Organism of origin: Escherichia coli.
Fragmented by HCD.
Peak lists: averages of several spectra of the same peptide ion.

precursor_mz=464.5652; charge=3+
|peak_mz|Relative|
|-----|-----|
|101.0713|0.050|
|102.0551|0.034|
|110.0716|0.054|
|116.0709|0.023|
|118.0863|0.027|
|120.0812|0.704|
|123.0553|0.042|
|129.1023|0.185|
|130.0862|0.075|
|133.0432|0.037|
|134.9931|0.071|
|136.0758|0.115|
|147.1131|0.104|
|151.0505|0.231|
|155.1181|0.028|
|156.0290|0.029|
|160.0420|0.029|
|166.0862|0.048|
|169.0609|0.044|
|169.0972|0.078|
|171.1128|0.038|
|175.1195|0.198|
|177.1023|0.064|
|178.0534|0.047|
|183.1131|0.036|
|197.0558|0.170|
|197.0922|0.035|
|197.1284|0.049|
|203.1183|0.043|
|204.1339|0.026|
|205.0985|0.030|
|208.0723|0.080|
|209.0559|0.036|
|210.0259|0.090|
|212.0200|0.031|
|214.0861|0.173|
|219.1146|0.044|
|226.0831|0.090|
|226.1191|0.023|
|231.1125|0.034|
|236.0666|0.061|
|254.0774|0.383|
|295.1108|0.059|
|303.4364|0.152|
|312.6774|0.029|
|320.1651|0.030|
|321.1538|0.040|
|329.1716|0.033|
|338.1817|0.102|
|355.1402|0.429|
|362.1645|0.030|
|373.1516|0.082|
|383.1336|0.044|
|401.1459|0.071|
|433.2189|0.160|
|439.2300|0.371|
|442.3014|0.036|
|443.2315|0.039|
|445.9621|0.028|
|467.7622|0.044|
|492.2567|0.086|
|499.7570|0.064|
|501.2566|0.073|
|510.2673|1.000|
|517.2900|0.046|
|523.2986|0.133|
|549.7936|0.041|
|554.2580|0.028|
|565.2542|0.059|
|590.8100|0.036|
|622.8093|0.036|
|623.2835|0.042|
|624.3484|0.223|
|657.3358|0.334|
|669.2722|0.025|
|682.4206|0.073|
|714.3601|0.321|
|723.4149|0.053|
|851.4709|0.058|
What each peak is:
y1: 175.1195
y4: 523.2986
y5: 624.3484
y5^2: 312.6774
y6: 723.4149
y7: 851.4709
y8^2: 499.7570
y10^2: 622.8093
b2: 295.1108
b5: 669.2722
y8-CH4SO^2: 467.7622
y10-CH4SO^2: 590.8100
b2-CH4SO: 231.1125
prec-CH4SO^3: 443.2315
imm(Q): 101.0713
imm(F): 120.0812
imm(Y): 136.0758
Interpretation: FM(+15.99)VM(+15.99)QVTGYKR, 98%
Mods: oxidation on M2 and oxidation on M4
Chemical formula: C61H98N16O17S2
Protein match: Uncharacterized lipoprotein YeaY (yeaY, P0AA91)
Location: 136-146
Stretches of unproven order: G8-K10